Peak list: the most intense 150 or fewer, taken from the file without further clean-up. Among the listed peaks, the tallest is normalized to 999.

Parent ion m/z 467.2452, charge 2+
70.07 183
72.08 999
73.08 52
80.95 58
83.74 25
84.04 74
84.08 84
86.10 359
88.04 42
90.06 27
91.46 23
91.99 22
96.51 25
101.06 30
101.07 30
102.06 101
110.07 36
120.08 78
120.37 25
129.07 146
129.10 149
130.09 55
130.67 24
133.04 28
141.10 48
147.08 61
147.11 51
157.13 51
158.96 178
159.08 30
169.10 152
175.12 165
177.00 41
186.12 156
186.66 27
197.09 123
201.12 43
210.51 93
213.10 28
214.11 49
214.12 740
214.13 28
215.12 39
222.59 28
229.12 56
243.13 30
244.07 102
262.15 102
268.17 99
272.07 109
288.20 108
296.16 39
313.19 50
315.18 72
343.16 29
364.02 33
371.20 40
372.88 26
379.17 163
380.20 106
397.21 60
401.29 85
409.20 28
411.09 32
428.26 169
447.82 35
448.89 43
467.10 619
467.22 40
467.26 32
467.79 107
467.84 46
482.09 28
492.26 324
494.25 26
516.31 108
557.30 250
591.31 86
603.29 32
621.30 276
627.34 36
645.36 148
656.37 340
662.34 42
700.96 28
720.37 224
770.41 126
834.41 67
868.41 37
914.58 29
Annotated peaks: 175.12 = y1 +R; 379.17 = y3 +GM(+15.99); 492.26 = y4 +L; 621.30 = y5 +E; 720.37 = y6 +V; 834.41 = y7 +N; 214.12 = b2 +VN; 313.19 = b3 +V; 315.18 = y3-CH4SO; 428.26 = y4-CH4SO; 557.30 = y5-CH4SO; 603.29 = y5-H2O; 656.37 = y6-CH4SO; 770.41 = y7-CH4SO; 409.20 = y7-NH3²⁺; 197.09 = b2-NH3; 296.16 = b3-NH3; 186.12 = a2; 201.12 = VE-CO internal; 229.12 = VE internal; 243.13 = EL internal; 343.16 = NVE internal; 72.08 = Imm-V; 84.04 = Imm-E-H2O; 86.10 = Imm-L/I; 102.06 = Imm-E; 73.08 = Imm-V 13C; 215.12 = b2 13C
Putative peptide: VNVELGM(+15.99)R - very strong
Modifications: oxidation on M7; Theoretical neutral mass: 932.4750 Da; Mass error: +1.0 ppm; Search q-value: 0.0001; Protein: tRNA (guanine(46)-N(7))-methyltransferase (NVIE_015460, A0A060HKM2); Protein's organism: Nitrososphaera viennensis; Observed mass: 932.476 Da; Residues whose order the peaks leave open: G6-M7

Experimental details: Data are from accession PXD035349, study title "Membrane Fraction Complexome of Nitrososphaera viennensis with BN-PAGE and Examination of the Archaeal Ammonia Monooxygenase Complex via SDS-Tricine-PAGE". Biological source: Nitrososphaera viennensis EN76. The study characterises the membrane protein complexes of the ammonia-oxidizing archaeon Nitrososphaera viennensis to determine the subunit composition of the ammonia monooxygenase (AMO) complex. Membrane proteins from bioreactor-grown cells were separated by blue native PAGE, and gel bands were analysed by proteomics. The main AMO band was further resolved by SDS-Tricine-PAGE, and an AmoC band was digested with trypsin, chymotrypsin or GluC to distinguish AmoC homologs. Sample conditions: strain: EN76; material: membrane fraction; medium: freshwater medium with ammonium chloride and pyruvate; setting: continuous bioreactor culture; extract: n-dodecyl-beta-D-maltoside solubilised membrane proteins, gel bands. Digested with trypsin. Instrument | Q Exactive HF. Peaks come from MaxQuant's processed lists, in which most multiply charged fragments are given as 1+.